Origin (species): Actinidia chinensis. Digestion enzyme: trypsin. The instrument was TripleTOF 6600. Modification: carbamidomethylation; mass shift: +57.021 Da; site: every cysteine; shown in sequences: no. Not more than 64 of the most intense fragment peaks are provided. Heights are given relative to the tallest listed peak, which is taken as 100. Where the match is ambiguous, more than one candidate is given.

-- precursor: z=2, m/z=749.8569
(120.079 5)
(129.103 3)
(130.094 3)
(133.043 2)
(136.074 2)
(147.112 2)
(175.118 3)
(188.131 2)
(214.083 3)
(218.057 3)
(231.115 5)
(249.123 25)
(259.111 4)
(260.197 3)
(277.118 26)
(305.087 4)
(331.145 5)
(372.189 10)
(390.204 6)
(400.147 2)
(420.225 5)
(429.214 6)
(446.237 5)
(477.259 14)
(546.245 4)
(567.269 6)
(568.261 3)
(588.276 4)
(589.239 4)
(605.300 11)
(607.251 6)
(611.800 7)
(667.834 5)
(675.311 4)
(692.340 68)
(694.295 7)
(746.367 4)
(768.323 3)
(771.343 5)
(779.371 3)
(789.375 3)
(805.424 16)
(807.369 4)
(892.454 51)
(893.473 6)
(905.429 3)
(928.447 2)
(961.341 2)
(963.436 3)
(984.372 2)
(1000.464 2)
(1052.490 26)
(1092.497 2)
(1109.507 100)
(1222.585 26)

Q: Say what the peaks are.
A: 120.079 = immonium F, 129.103 = y1-18, 133.043 = immonium C(cam), 147.112 = y1, 218.057 = GC internal, 249.123 = a2, 259.111 = b2-18, 260.197 = y2, 277.118 = b2, 331.145 = LGC internal, 372.189 = b3-18, 390.204 = b3, 420.225 = y3, 429.214 = b4-18, 546.245 = y10-18^2+, 588.276 = y5-17, 589.239 = b5-18, 605.300 = y5, 607.251 = b5, 611.800 = y11^2+, 675.311 = y6-17, 692.340 = y6, 694.295 = b6, 779.371 = a7, 789.375 = b7-18, 805.424 = y7, 807.369 = b7, 892.454 = y8, 1052.490 = y9, 1092.497 = y10-17, 1109.507 = y10, 1222.585 = y11

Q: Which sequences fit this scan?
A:
1) EFLGCSISQGCLK | confident

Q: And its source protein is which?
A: Aminopeptidase (CEY00_Acc11390, A0A2R6R269), residues 521 to 533 (not unique: other genes encoding it, 1).

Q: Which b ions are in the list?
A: b2, b3, b5, b6 and b7.

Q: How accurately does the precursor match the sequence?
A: The m/z should be 749.8551 in theory, so the error is +2.4 ppm.